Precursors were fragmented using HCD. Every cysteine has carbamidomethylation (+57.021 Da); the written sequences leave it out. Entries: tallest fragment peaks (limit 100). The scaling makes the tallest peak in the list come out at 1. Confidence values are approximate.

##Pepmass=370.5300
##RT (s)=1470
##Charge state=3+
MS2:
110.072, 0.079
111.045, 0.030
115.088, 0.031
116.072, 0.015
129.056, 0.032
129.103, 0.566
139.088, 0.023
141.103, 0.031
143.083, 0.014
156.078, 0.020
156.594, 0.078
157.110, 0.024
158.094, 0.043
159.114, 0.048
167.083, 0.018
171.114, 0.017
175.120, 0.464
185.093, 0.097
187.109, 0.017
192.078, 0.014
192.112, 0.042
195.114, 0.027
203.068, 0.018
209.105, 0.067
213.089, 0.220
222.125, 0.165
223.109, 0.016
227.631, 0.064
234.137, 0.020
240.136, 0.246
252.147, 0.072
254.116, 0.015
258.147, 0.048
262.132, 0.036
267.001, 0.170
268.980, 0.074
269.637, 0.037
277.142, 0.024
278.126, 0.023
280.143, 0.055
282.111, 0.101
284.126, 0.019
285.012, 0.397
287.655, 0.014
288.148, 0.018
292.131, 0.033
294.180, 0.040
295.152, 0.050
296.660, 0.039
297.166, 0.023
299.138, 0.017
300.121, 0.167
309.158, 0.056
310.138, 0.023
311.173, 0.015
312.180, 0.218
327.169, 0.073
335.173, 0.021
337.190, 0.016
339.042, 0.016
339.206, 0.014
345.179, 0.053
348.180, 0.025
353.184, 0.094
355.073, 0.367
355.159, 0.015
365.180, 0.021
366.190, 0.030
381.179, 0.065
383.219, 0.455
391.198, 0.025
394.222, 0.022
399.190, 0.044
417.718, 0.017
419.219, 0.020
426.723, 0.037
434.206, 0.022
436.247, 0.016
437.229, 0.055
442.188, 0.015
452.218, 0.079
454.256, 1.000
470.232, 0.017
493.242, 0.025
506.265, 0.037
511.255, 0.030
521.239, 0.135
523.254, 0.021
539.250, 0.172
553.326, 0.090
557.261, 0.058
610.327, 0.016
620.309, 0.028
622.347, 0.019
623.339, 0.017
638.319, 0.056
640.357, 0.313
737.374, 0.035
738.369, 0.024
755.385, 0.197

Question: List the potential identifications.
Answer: EKPDSVAAHR
Reliability: secure

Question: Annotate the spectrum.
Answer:
* 175.12 = y1+
* 312.18 = y2+
* 156.59 = y2++
* 383.22 = y3+
* 192.11 = y3++
* 454.26 = y4+
* 227.63 = y4++
* 553.33 = y5+
* 640.36 = y6+
* 755.39 = y7+
* 426.72 = y8++
* 258.15 = b2+
* 470.23 = b4+
* 557.26 = b5+
* 157.11 = y1-H2O+
* 158.09 = y1-NH3+
* 295.15 = y2-NH3+
* 366.19 = y3-NH3+
* 436.25 = y4-H2O+
* 437.23 = y4-NH3+
* 622.35 = y6-H2O+
* 737.37 = y7-H2O+
* 417.72 = y8-H2O++
* 240.14 = b2-H2O+
* 337.19 = b3-H2O+
* 452.22 = b4-H2O+
* 539.25 = b5-H2O+
* 638.32 = b6-H2O+
* 115.09 = int(AA-CO)
* 143.08 = int(AA)
* 159.11 = int(SV-CO)
* 171.11 = int(VA)
* 185.09 = int(PD-CO)
* 187.11 = int(SV)
* 203.07 = int(DS)
* 209.11 = int(AH)
* 213.09 = int(PD)
* 280.14 = int(AAH)
* 282.11 = int(PDS-H2O)
* 300.12 = int(PDS)
* 399.19 = int(PDSV)
* 110.07 = immonium H

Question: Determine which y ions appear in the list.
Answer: y1, y2, y3, y4, y5, y6, y7 and y8.

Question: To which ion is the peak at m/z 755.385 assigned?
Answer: Peak m/z 755.385 -> y7+: the last 7 residues (DSVAAHR), charge 1+.